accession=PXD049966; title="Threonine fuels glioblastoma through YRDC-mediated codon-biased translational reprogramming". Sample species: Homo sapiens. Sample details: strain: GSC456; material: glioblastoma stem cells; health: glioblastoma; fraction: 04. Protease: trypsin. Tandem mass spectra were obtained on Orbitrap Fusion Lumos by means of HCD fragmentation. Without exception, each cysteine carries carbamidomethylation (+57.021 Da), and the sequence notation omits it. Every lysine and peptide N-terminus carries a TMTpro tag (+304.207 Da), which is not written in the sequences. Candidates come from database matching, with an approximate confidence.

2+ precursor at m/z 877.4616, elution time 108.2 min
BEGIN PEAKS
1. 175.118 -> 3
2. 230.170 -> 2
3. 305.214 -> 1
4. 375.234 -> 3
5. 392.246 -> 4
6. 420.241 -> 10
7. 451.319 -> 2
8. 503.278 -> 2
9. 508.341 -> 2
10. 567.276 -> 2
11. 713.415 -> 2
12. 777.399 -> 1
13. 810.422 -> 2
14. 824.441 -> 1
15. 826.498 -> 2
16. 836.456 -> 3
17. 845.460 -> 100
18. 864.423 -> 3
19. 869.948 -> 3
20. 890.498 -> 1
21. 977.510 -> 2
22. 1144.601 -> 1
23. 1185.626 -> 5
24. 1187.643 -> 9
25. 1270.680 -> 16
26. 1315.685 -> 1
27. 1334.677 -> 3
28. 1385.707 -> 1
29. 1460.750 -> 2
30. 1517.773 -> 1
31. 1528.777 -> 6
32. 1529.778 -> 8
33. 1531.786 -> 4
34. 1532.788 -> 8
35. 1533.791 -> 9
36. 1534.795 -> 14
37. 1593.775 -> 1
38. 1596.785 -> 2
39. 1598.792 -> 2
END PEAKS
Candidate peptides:
1. DM[Oxidation]PLLSCLESLR (confidence 99%)
PTMs: oxidation on M2 | Elemental formula: C68[13C]7H129N17[15N]2O24S2 | Measured neutral mass: 1752.909 Da | Order taken from the database: P3-L5, S6-E9, S10-L11
Explained peaks:
y1 175.118
intact tag 305.214
y3 375.234
a1 392.246
b1 420.241
b2-CH4SO 503.278
b2 567.276
b4-CH4SO 713.415
b5-CH4SO 826.498
parent-CH4SO^2+ 845.460
y7 864.423
b5 890.498
y10 1187.643
y11-CH4SO 1270.680
b9-CH4SO 1315.685
y11 1334.677